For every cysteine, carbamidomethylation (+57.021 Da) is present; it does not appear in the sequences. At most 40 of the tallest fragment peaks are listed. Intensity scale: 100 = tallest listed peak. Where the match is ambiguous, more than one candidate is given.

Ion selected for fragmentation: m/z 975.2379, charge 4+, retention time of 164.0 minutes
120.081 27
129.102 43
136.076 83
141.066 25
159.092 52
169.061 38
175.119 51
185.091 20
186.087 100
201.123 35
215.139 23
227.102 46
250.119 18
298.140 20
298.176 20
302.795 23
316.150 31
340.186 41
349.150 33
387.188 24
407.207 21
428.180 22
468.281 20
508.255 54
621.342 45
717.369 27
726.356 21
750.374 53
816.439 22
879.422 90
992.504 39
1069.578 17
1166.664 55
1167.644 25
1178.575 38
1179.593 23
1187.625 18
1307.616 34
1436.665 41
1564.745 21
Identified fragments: 136.08 is Imm-Y | 159.09 is Imm-W | 169.06 is b2-NH3 | 175.12 is y1 | 186.09 is b2 | 201.12 is int VT | 215.14 is int TI | 227.10 is int PE | 340.19 is int PEL | 349.15 is b3 | 387.19 is int KEE | 407.21 is y3 | 468.28 is int PELK | 508.26 is y4 | 621.34 is y5 | 750.37 is y6 | 879.42 is y7 | 992.50 is y8 | 1178.58 is y9 | 1307.62 is y10 | 1436.67 is y11 | 1564.75 is y12
Leading candidate: ANYSNPPAHGASVVTTILSNPELKEEWIEELTTMR (highly likely)
PTMs: none | Chemical formula: C171H269N45O57S | Bonds covered: 13 of 34 | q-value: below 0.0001 | From protein: Aminotransferase (aspC, B4EVB7) | Position in protein: 281-315 | Neutral mass: 3896.922 Da

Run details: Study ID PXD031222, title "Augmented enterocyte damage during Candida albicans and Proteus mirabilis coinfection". Organisms in this study: Candida albicans and Proteus mirabilis HI4320. Experimental condition: strain: HI4320; medium: KBM cell culture medium; treatment: none (unconditioned medium); time: 5 h. Proteins were cut into peptides with trypsin. Analysis was carried out on Q Exactive HF.